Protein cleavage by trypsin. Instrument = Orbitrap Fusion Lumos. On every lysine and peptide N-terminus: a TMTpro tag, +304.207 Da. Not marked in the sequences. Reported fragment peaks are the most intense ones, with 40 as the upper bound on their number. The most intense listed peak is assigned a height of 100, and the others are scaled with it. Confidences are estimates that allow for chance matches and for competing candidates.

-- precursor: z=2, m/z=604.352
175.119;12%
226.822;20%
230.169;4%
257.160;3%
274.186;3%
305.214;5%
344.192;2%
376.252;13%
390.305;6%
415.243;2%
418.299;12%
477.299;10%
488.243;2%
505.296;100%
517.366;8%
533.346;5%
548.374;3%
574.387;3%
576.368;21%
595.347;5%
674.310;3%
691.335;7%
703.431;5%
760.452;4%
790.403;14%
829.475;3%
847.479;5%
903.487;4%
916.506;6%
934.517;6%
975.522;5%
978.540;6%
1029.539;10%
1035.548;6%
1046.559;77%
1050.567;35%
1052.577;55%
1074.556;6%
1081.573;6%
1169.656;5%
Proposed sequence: LVGEGSSVR [99%]
Mods: only the fixed ones | Chemical formula: C45[13C]7H91N13[15N]2O17 | Calculated monoisotopic mass: 1206.6893 Da | Measured neutral mass: 1206.689 Da | Order not fixed by the main ion series: none
Peak annotations: 790.403 is y8 | 418.299 is b1 | 175.119 is y1 | 517.366 is b2 | 691.335 is y7 | 390.305 is a1 | 934.517 is b7 | 916.506 is b7-H2O | 703.431 is b4 | 595.347 is precursor-H2O²⁺ | 305.214 is tag ion | 847.479 is b6 | 760.452 is b5 | 829.475 is b6-H2O | 274.186 is y2 | 574.387 is b3 | 674.310 is y7-NH3 | 257.160 is y2-NH3 | 488.243 is y5-NH3 | 344.192 is y3-NH3